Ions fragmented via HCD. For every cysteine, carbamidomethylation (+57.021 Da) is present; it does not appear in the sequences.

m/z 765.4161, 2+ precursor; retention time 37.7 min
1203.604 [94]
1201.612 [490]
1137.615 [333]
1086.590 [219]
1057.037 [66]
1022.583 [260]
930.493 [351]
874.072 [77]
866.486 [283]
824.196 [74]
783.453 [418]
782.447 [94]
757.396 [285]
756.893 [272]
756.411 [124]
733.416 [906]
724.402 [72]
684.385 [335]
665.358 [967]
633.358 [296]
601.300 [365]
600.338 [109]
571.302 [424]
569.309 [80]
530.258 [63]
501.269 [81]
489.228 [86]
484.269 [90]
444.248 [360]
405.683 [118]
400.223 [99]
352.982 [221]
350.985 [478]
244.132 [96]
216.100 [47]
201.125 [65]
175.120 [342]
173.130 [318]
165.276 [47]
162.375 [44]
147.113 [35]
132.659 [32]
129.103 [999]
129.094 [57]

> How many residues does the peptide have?
14 amino acid residues.

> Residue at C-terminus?
Arginine, i.e. R.

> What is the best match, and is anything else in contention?
SIKDGVM[Oxidation]VLSATHR - 0.99

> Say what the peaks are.
173.130 -> a2 | 175.120 -> y1 | 201.125 -> b2 | 244.132 -> internal KD | 400.223 -> internal KDGV | 444.248 -> b4 | 484.269 -> y4 | 501.269 -> b5 | 569.309 -> y11-CH4SO++ | 571.302 -> y5 | 600.338 -> b6 | 601.300 -> y11++ | 633.358 -> y12-CH4SO++ | 665.358 -> y12++ | 684.385 -> y6 | 733.416 -> precursor-CH4SO++ | 756.411 -> precursor-H2O++ | 756.893 -> precursor-NH3++ | 757.396 -> precursor-NH3++ isotope | 782.447 -> b8-CH4SO | 783.453 -> y7 | 866.486 -> y8-CH4SO | 930.493 -> y8 | 1022.583 -> y10-CH4SO | 1086.590 -> y10 | 1137.615 -> y11-CH4SO | 1201.612 -> y11

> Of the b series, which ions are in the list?
b2, b4, b5 and b6.

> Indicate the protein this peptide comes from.
5'-AMP-activated protein kinase subunit beta-1 (PRKAB1, Q9Y478), residues 243 to 256.

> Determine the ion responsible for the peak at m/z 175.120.
m/z 175.120: y1, the last residue (R), charge 1+.

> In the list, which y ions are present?
y1, y4, y5, y6, y7, y8, y10, y11 and y12.